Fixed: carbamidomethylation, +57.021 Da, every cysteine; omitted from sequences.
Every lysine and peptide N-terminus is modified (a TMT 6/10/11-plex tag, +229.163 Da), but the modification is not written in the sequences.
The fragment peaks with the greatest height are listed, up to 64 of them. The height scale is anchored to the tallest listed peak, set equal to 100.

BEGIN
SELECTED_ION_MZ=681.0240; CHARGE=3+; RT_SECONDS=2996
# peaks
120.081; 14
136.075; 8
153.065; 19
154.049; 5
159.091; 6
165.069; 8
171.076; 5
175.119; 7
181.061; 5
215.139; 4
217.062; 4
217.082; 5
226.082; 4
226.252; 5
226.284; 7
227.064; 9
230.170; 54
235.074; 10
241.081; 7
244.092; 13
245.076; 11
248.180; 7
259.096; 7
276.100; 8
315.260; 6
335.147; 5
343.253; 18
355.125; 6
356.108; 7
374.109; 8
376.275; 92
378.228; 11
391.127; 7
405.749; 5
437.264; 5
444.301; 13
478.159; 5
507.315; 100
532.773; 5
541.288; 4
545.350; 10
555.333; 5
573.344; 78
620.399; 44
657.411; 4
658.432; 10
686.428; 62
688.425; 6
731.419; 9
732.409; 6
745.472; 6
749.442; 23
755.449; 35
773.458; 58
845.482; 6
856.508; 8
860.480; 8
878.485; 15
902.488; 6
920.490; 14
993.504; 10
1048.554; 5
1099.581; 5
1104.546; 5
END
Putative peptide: LTELSM(+15.99)QDEELMK, probability 99%
PTMs: oxidation on M6 | Chemical formula: C81[13C]8H151N17[15N]2O30S2 | Monoisotopic mass: 2040.0525 Da | Precursor mass error: -1.1 ppm | Intensity explained: 78% | Bond coverage: 12 of 12 | Taxon: Homo sapiens
Peaks accounted for: 217.062 internal-SM(+15.99)-H2O; 217.082 internal-DE-CO; 227.064 internal-DE-H2O; 230.170 whole tag; 235.074 internal-SM(+15.99); 244.092 internal-QD; 245.076 internal-DE; 276.100 internal-M(+15.99)Q; 315.260 a(1); 343.253 b(1); 376.275 y(1); 391.127 internal-M(+15.99)QD; 444.301 b(2); 478.159 internal-SM(+15.99)QD; 507.315 y(2); 545.350 a(3); 555.333 b(3)-H2O; 573.344 b(3); 620.399 y(3); 658.432 a(4); 686.428 b(4); 732.409 y(4)-NH3; 749.442 y(4); 755.449 b(5)-H2O; 773.458 b(5); 860.480 y(5)-H2O; 878.485 y(5); 902.488 b(6)-H2O; 920.490 b(6); 993.504 y(6); 1048.554 b(7); 1099.581 b(8)-CH4SO; 1104.546 y(7)-NH3

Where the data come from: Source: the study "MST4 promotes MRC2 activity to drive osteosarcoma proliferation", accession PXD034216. The sample is from Homo sapiens. Recorded for this sample: strain: SaOS-2; material: osteosarcoma cells; tmt mix: MST4 overexpression and empty vector control, three replicates each. Cleaved with trypsin. Instrument = Orbitrap Fusion; fragmentation = HCD.